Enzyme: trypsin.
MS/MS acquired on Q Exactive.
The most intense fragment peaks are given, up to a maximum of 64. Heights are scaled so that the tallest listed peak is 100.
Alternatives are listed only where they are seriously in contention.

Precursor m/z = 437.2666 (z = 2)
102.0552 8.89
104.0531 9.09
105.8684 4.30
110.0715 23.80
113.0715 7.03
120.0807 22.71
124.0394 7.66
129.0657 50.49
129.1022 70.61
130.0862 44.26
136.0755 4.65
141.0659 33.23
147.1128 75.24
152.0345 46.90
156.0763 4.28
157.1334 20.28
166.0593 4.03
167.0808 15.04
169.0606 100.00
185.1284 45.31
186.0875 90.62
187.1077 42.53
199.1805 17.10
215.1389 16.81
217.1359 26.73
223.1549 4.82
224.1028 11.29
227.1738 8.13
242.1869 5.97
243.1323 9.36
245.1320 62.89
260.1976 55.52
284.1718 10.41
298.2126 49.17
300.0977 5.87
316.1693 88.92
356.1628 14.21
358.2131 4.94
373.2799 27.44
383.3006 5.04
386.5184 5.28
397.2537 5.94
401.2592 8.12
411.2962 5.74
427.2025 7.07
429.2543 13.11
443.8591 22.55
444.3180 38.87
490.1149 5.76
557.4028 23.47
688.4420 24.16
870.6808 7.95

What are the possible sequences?
GQMLALLK
Assignment confidence: 0.99

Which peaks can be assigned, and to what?
b2-NH3 169.0606, b2 186.0875, int(MLA) 316.1693, y1 147.1128, y1-H2O 129.1022, y2 260.1976, int(LAL) 298.2126, y1-NH3 130.0862, y4 444.3180, y3 373.2799, y6 688.4420, y5 557.4028, int(MLAL) 429.2543, Imm-M 104.0531, y2-H2O 242.1869, b3-NH3 300.0977, int(LALL) 411.2962

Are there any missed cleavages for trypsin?
Missed sites: 0.

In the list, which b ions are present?
b2.

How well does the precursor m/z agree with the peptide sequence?
Expected m/z 437.2650; deviation +3.8 ppm.